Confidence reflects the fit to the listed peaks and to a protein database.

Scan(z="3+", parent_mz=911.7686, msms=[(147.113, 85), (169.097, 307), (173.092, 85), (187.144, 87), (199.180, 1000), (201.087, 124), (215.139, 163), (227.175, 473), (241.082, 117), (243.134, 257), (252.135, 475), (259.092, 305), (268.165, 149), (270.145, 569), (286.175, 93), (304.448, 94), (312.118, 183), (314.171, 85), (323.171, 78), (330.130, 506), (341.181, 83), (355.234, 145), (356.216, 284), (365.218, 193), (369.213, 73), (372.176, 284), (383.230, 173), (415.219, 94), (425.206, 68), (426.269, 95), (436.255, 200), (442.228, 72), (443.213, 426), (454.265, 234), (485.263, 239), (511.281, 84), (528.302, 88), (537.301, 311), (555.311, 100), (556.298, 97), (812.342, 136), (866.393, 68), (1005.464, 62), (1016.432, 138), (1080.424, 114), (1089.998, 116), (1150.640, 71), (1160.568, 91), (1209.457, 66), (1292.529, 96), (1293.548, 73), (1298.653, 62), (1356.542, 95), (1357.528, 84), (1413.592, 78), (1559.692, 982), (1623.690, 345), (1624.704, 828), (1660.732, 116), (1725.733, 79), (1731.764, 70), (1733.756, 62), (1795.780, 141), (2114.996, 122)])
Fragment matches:
147.113 → y1 +K
1080.424 → y8
1209.457 → y9 +E
1356.542 → y10 +F
1623.690 → y13 +PAV
812.342 → y13++
1795.780 → y15 +AT
1005.464 → y17++ +TI
227.175 → b2 +II
356.216 → b3 +E
485.263 → b4 +E
556.298 → b5 +A
1016.432 → y8-CH4SO
1559.692 → y13-CH4SO
199.180 → a2
528.302 → a5
252.135 → int. PAT-H2O
268.165 → int. PAV
270.145 → int. PAT
286.175 → int. ATI
312.118 → int. EEA-H2O
330.130 → int. EEA
341.181 → int. APAT
369.213 → int. TPAV
372.176 → int. IEE
383.230 → int. PATI
443.213 → int. IEEA
454.265 → int. PATIA
555.311 → int. PATIAT
Matches:
1. IIEEAPATIATPAVFEHM[+15.9949]EQC[+119.0041]AVK [35%]
Observed mass: 2732.284 Da

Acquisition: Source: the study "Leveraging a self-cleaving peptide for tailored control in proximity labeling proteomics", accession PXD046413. The specimen is from Homo sapiens. The sample: material: cells; extract: streptavidin pull-down of biotinylated proteins. Digested with trypsin. Measurements were performed with Q Exactive HF as the instrument. These are deconvoluted peaks, so an ion of higher charge, the precursor included, can appear at its 1+ m/z.